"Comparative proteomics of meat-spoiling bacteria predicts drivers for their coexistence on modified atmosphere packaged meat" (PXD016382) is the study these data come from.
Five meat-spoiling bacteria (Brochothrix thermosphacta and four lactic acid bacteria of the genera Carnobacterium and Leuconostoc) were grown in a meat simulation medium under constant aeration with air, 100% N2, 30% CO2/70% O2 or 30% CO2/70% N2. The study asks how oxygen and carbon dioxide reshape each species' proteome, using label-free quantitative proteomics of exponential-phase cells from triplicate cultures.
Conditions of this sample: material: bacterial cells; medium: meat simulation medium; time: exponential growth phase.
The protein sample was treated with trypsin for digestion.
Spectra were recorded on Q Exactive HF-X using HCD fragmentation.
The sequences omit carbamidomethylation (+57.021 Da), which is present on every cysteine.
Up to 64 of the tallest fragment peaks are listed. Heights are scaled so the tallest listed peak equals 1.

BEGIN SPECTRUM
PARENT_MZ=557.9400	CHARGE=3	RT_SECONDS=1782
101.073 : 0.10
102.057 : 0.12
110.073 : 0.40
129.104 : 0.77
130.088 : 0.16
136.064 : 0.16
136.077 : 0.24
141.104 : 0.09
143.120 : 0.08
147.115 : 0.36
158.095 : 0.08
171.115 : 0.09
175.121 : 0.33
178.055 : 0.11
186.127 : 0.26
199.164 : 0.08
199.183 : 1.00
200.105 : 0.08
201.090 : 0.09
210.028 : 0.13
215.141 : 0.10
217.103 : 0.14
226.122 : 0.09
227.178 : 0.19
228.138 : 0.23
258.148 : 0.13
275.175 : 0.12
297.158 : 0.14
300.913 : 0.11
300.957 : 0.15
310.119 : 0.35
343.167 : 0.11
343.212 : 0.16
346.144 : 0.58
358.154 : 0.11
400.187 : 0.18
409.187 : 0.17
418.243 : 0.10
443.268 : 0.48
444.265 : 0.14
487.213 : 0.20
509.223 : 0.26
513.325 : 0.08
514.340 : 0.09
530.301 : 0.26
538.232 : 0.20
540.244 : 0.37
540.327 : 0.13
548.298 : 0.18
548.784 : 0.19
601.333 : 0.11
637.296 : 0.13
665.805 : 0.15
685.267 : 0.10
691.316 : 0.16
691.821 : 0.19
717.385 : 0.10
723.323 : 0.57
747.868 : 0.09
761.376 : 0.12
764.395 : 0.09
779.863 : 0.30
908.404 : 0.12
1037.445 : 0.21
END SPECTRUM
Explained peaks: 101.073 imm Q | 102.057 imm E | 110.073 imm H | 129.104 y1-H2O+ | 130.088 y1-NH3+ | 147.115 y1+ | 199.183 a2+ | 227.178 b2+ | 258.148 y2-NH3+ | 275.175 y2+ | 297.158 int. PAQ | 310.119 int. DGH | 409.187 int. DGHV | 443.268 y4+ | 530.301 y5+ | 601.333 y6+ | 637.296 y11++ | 665.805 y12++ | 691.316 y13-CH4SO++ | 691.821 y13-CH4SO++ 13C | 723.323 y13++ | 747.868 y14-CH4SO++ | 761.376 y7+ | 764.395 b7+ | 779.863 y14++ | 908.404 y8+ | 1037.445 y9+
Shortlist: {"IIDGHVEM(ox)CASPAQK": "high"}
PTMs: oxidation on M8; Calculated mass: 1670.7756 Da; Backbone bonds with an ion: 12 of 14; Stretches of unproven order: H5-V6, P12-A13